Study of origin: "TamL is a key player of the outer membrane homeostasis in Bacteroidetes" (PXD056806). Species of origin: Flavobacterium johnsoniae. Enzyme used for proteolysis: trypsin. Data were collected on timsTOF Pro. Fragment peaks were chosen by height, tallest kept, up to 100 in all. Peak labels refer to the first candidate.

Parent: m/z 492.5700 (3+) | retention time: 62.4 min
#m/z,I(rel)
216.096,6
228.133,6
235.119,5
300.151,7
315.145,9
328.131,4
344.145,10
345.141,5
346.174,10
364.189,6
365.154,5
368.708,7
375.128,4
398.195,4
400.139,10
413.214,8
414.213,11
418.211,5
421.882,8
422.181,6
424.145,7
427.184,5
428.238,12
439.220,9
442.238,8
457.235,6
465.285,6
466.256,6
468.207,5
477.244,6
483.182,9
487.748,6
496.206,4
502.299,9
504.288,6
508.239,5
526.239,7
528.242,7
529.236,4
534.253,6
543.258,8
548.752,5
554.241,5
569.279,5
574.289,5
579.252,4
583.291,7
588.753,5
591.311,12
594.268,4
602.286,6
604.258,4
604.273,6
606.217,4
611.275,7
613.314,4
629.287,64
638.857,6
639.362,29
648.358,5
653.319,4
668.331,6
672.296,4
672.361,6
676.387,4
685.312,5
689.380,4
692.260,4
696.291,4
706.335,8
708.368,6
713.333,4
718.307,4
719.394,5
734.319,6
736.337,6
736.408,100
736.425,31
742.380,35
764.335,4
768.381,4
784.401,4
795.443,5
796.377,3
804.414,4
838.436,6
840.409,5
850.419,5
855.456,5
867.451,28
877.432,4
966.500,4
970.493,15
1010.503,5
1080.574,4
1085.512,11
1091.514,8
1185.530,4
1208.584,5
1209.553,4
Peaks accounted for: 413.214 y3 +EHK | 528.242 y4 +D | 629.287 y5 +T | 315.145 y5²⁺ | 742.380 y6 +L | 855.456 y7 +L | 428.238 y7²⁺ | 970.493 y8 +D | 1085.512 y9 +D | 543.258 y9²⁺ | 611.275 y5-H2O | 838.436 y7-NH3 | 534.253 y9-H2O²⁺ | 344.145 int. LDD | 483.182 int. TDEH
Ranking:
#1 YNLDDLLTDEHK (99%)
Chemical formula: C64H98N16O24 | Precursor mass error: -3.9 ppm | Share of listed intensity explained: 25% | Bonds covered: 7 of 11 | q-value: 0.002